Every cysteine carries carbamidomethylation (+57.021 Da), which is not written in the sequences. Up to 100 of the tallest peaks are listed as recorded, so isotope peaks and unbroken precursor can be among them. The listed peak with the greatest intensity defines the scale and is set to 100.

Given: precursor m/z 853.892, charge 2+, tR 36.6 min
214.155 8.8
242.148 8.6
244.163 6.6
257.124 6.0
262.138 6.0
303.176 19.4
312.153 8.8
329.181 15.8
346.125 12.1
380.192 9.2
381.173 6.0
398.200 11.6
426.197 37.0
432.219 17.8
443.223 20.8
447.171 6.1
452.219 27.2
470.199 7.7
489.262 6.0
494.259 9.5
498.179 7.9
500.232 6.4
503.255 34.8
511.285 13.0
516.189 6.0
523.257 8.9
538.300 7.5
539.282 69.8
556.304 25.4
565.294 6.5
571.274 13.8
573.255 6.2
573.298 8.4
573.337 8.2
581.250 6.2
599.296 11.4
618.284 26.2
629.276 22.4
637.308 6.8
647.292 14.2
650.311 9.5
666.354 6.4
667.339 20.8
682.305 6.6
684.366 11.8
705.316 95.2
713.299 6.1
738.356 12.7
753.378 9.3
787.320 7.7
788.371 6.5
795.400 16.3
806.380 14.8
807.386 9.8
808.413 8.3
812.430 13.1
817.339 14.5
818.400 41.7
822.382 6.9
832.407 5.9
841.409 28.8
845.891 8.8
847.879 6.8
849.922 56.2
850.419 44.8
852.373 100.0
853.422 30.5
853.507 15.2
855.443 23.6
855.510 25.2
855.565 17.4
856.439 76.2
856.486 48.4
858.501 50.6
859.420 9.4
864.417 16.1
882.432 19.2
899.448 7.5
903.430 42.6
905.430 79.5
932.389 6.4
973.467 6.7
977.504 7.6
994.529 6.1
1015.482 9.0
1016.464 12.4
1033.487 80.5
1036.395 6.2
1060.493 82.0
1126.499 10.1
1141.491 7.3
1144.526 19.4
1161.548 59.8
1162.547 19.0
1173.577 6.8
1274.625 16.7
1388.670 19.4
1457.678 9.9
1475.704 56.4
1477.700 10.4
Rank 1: TEDTSLPDSSAEMVPK (probable, 90%)
Precursor neutral mass: 1705.769 Da; Residues the ladder does not order: T1-D3, P7-V14, P15-K16
Peak identities:
y2 244.163
b3 346.125
b4 447.171
b5-H2O 516.189
b6-H2O 629.276
b6 647.292
y10 1060.493
y11 1173.577

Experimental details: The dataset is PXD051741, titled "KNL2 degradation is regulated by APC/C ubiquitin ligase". The biological source of the sample is Arabidopsis thaliana. GS-tagged KNL2 was affinity-purified on IgG magnetic beads from PSB-D cell extracts, separated by SDS-PAGE, and the gel lanes were sliced and digested in-gel with trypsin. Peptides were run on a C18 nanoLC coupled to a maXis plus UHR-QTOF with DDA and CID. Experimental condition: extract: IgG bead affinity purification, in-gel tryptic digest. The digest was prepared with trypsin. Which instrument? maXis.